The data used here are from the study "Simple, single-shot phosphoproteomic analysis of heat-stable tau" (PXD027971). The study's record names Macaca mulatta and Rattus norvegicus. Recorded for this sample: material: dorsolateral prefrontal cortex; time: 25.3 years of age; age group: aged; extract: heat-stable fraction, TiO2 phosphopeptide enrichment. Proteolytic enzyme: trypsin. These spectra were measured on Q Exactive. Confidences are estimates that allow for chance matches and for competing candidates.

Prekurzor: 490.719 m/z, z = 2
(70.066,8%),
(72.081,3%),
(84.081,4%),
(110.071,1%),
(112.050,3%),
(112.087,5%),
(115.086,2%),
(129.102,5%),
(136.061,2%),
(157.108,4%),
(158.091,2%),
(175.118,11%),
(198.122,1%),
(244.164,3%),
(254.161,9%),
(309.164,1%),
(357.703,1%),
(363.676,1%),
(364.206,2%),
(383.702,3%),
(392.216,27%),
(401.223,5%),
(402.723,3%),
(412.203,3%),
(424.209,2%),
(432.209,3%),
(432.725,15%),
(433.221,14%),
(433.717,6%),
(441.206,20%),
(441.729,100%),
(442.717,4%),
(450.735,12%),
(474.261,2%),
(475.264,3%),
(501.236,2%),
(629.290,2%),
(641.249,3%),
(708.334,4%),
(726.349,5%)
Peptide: RPQS[+79.9663]QER
Match confidence: 0.98
Matched intensity: 51%; Bonds covered: 2 of 6; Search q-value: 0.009; Precursor neutral mass: 979.423 Da; Residues the ladder does not order: R1-P2, Q3-E6
Annotated peaks: y1 +R = 175.118, b2 +RP = 254.161, y1-18 = 157.108, y1-17 = 158.091, y4-98 = 501.236, y5-98 = 629.290, y6-98 = 726.349, y6-98^2 = 363.676, b3-18 = 364.206, b6-98 = 708.334, parent-98^2 = 441.729, P immonium = 70.066, R-17 immonium = 112.087